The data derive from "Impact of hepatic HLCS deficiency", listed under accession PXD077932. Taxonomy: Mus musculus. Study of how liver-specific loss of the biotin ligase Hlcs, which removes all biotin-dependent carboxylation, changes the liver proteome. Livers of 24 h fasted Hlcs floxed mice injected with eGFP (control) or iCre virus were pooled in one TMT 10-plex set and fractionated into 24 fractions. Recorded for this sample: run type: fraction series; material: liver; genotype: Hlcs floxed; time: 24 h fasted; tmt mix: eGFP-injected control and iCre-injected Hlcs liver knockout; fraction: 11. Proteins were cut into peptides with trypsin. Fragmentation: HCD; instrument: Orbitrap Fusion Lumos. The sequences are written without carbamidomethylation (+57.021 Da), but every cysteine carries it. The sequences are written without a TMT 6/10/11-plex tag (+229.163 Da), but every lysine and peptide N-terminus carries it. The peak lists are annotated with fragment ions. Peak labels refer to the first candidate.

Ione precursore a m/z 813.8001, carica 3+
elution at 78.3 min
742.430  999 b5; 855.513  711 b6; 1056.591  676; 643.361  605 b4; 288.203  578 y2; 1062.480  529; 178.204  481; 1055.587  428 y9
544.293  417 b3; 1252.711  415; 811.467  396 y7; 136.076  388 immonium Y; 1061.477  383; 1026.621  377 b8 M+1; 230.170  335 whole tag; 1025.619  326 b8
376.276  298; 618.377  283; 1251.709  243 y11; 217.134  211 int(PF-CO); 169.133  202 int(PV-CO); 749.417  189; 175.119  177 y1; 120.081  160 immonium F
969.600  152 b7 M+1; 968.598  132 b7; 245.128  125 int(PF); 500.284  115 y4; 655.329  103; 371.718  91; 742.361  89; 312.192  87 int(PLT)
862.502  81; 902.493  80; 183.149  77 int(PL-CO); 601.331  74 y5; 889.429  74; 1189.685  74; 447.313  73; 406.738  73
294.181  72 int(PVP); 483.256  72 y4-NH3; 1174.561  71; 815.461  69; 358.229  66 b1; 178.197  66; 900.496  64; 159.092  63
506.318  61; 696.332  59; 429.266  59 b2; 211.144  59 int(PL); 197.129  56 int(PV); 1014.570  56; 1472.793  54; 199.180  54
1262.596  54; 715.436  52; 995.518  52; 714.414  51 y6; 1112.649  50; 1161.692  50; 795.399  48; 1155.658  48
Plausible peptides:
1. QADVVLLGYPVPFPLTPDIR (prob. 0.99)
Modifications: only the fixed ones; Precursor error: +0.3 ppm; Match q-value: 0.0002; Source protein: Protein-glucosylgalactosylhydroxylysine glucosidase (Pgghg, Q8BP56); Protein positions: 498-517; Species: Mus musculus; Observed mass: 2438.378 Da; Residues whose order the peaks leave open: P10-V11, P12-F13, P17-D18